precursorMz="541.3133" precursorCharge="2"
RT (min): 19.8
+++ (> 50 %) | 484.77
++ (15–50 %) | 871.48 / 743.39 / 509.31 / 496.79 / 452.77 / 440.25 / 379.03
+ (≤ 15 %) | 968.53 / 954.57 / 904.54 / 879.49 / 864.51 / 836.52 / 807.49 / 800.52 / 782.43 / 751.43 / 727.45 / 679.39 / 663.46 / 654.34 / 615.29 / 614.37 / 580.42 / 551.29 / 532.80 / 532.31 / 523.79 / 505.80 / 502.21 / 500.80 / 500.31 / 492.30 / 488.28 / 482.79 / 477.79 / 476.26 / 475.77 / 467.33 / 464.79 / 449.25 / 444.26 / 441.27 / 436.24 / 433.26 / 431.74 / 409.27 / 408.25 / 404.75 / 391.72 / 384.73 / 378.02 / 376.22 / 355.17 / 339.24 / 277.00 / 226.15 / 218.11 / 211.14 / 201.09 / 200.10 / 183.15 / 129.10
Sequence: IPKKLM(+15.99)HQA, probability 0.99
PTMs: oxidation on M6
Molecular formula: C48H84N14O12S
Calculated mass: 1080.6114 Da
Intensity explained: 75%
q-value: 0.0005
Residues whose order the peaks leave open: none
Annotation: 183.15 is a2; 200.10 is y2-H2O; 201.09 is y2-NH3; 211.14 is b2; 218.11 is y2; 226.15 is internal PK; 339.24 is b3; 355.17 is y3; 436.24 is y7 2+; 452.77 is y8-CH4SO 2+; 467.33 is b4; 476.26 is y8-NH3 2+; 484.77 is y8 2+; 488.28 is b8-NH3 2+; 496.79 is b8 2+; 502.21 is y4; 509.31 is precursor-CH4SO 2+; 532.31 is precursor-H2O 2+; 532.80 is precursor-NH3 2+; 551.29 is y5-CH4SO; 580.42 is b5; 614.37 is internal PKKLM(+15.99); 615.29 is y5; 663.46 is b6-CH4SO; 679.39 is y6-CH4SO; 727.45 is b6; 743.39 is y6; 751.43 is internal PKKLM(+15.99)H; 800.52 is b7-CH4SO; 807.49 is y7-CH4SO; 836.52 is a7; 864.51 is b7; 871.48 is y7; 904.54 is y8-CH4SO; 968.53 is y8

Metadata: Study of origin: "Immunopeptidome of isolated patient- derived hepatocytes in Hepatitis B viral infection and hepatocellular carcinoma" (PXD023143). The sample derives from Homo sapiens. Recorded for this sample: extract: HLA-I bound peptides (immunoprecipitation). Protease digestion: not performed. Tandem mass spectra were obtained on Orbitrap Fusion Lumos by means of HCD fragmentation.